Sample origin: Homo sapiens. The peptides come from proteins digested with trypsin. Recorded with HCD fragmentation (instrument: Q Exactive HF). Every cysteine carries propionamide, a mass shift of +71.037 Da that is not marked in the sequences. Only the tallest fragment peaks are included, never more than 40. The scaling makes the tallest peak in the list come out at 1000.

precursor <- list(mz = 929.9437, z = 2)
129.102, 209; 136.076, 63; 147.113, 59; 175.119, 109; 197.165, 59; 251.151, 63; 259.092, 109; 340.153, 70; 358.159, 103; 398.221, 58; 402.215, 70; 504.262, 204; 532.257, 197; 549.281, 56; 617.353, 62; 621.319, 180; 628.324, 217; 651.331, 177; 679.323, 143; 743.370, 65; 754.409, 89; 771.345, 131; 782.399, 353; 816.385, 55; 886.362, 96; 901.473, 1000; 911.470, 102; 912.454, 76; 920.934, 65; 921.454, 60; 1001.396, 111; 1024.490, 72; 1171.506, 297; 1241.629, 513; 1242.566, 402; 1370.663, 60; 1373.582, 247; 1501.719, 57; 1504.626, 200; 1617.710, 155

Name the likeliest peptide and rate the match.
#1 KLLMMAGIDDCYTSAR (confidence 0.99)

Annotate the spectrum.
175.119 -> y(1); 771.345 -> y(6); 1001.396 -> y(8); 1171.506 -> y(10); 1373.582 -> y(12); 1504.626 -> y(13); 1617.710 -> y(14); 617.353 -> b(5); 920.934 -> p-H2O 2+; 136.076 -> immonium Y

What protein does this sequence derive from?
Small ribosomal subunit protein uS5 (RPS2, P15880), residues 212 to 227.

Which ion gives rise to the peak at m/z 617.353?
The peak at m/z 617.353 is assigned to b(5), which represents the first 5 residues (KLLMM), charge 1+.